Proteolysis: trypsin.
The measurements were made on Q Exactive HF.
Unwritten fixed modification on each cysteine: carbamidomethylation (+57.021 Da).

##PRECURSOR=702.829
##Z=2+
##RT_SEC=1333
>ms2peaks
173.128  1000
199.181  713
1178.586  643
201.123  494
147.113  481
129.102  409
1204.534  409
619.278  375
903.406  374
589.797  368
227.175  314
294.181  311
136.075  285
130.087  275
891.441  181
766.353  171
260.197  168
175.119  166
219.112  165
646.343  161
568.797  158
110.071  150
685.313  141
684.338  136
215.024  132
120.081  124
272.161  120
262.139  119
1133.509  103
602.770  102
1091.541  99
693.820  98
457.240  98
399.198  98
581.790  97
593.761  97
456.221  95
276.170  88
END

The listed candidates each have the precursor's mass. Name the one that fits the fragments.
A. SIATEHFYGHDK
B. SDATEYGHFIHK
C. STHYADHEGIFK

(A)
The counts of b and y ions that match are 12 for A, 1 for B and 2 for C.

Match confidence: near certain, 99%
Peak annotations:
| m/z | ion |
|---|---|
| 147.113 | y1 |
| 262.139 | y2 |
| 399.198 | y3 |
| 456.221 | y4 |
| 619.278 | y5 |
| 766.353 | y6 |
| 903.406 | y7 |
| 1133.509 | y9 |
| 1204.534 | y10 |
| 602.770 | y10²⁺ |
| 201.123 | b2 |
| 272.161 | b3 |
| 129.102 | y1-H2O |
| 130.087 | y1-NH3 |
| 593.761 | y10-H2O²⁺ |
| 173.128 | a2 |
| 693.820 | prec-H2O²⁺ |
| 110.071 | imm H |
| 120.081 | imm F |
| 136.075 | imm Y |